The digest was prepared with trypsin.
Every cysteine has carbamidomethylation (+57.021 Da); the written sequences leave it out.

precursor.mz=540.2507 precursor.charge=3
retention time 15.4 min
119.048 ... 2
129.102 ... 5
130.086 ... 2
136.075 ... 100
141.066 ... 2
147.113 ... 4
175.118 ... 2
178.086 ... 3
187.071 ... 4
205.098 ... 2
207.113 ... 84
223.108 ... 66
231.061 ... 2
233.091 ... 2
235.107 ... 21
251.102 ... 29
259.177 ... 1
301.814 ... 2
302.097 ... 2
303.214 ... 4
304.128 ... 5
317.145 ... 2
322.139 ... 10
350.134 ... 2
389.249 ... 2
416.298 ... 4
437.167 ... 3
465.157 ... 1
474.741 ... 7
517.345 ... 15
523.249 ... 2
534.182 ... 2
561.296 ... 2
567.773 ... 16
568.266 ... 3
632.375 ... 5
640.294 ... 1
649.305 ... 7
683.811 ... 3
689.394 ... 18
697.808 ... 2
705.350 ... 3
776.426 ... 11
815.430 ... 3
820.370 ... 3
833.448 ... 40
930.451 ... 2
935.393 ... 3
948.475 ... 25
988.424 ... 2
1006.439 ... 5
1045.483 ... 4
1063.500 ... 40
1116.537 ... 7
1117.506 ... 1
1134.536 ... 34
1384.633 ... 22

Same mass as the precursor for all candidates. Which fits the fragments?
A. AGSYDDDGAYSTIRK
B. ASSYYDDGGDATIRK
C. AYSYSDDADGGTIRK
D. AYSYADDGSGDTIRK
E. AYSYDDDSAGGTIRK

D

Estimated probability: 99%
Fragment ions: y1 at 147.113, y2 at 303.214, y3 at 416.298, y4 at 517.345, y4²⁺ at 259.177, y5 at 632.375, y6 at 689.394, y7 at 776.426, y8 at 833.448, y9 at 948.475, y9²⁺ at 474.741, y10 at 1063.500, y11 at 1134.536, y11²⁺ at 567.773, y12²⁺ at 649.305, y13 at 1384.633, b2 at 235.107, b3 at 322.139, y1-H2O at 129.102, y1-NH3 at 130.086, y8-H2O at 815.430, y10-H2O at 1045.483, y10-H2O²⁺ at 523.249, y11-H2O at 1116.537, y11-NH3 at 1117.506, y12-H2O²⁺ at 640.294, y13-H2O²⁺ at 683.811, b3-H2O at 304.128, a2 at 207.113, internal-AD at 187.071, internal-YS-CO at 223.108, internal-DD at 231.061, internal-YS-H2O at 233.091, internal-YS at 251.102, internal-ADD at 302.097, internal-YAD at 350.134, internal-SYAD at 437.167, Y immonium at 136.075